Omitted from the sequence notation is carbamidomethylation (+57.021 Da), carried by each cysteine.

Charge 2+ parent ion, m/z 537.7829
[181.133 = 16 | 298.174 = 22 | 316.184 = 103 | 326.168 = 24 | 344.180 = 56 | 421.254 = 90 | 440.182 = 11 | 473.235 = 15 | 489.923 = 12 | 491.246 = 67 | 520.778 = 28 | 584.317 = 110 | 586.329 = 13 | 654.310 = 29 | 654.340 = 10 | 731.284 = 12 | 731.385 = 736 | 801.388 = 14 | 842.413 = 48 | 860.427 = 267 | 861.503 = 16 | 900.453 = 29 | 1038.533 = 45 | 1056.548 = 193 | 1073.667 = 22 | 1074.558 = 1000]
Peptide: K[hydroxyisobutyryl]EFYFVR [90%]
Mods: hydroxyisobutyrylation on K1
Formula: C53H75N11O13
Precursor error: -3.1 ppm
Matched intensity: 87%
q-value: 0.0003
Measured neutral mass: 1073.551 Da
Residues the ladder does not order: F5-V6
Peak assignments:
[181.133 = 16 n/a | 298.174 = 22 n/a | 316.184 = 103 a2 | 326.168 = 24 b2-18 | 344.180 = 56 b2 | 421.254 = 90 y3 | 440.182 = 11 EFY internal | 473.235 = 15 b3-18 | 489.923 = 12 n/a | 491.246 = 67 b3 | 520.778 = 28 n/a | 584.317 = 110 y4 | 586.329 = 13 n/a | 654.310 = 29 b4 | 654.340 = 10 n/a | 731.284 = 12 n/a | 731.385 = 736 y5 | 801.388 = 14 n/a | 842.413 = 48 y6-18 | 860.427 = 267 y6 | 861.503 = 16 n/a | 900.453 = 29 b6 | 1038.533 = 45 n/a | 1056.548 = 193 n/a | 1073.667 = 22 n/a | 1074.558 = 1000 prec]

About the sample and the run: The sample was obtained from Mus musculus. Sample conditions: material: kidney. The digestion used trypsin. The peptides were measured on timsTOF Pro. Fragment m/z values are singly charged equivalents where a charge could be assigned, and as recorded otherwise.